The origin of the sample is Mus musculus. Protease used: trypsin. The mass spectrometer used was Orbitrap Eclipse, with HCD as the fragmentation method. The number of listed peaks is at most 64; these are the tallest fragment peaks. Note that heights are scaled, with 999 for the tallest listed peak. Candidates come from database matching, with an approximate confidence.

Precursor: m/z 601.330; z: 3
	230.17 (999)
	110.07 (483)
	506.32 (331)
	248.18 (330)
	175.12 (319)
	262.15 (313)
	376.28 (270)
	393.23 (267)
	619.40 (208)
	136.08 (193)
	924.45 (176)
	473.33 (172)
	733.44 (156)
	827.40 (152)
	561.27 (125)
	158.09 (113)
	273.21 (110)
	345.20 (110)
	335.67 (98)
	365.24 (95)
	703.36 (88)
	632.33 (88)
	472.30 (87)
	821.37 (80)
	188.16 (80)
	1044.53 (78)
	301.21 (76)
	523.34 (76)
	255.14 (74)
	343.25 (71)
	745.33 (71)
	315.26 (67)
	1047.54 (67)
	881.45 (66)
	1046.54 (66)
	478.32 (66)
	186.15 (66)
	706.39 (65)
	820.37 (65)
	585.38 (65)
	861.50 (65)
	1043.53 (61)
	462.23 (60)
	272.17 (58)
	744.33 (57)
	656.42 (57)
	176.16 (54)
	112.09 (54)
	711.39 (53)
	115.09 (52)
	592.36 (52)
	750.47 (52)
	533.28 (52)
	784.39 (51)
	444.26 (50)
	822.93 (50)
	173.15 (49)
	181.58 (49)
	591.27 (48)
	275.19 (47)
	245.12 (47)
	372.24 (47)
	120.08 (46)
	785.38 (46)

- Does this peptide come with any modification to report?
  Yes, the following: a TMT 6/10/11-plex tag on the N-terminus.

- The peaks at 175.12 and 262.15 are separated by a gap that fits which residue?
  The gap is 87.03, which matches serine (S), residue mass 87.03.

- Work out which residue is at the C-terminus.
  Arginine, written R.

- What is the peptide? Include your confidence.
  (+229.16)-YLLNQPPREAESR, probability 99%

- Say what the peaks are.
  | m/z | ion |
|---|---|
| 230.17 | whole tag |
| 506.32 | b2 |
| 175.12 | y1 |
| 262.15 | y2 |
| 393.23 | b1 |
| 619.40 | b3 |
| 136.08 | Y immonium |
| 924.45 | y8-NH3 |
| 733.44 | b4 |
| 827.40 | y7-NH3 |
| 158.09 | y1-NH3 |
| 365.24 | a1 |
| 478.32 | a2 |
| 861.50 | b5 |
| 462.23 | y4 |
| 112.09 | R-NH3 immonium |
| 591.27 | y5 |
| 245.12 | y2-NH3 |

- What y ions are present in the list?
  y1, y2, y4 and y5.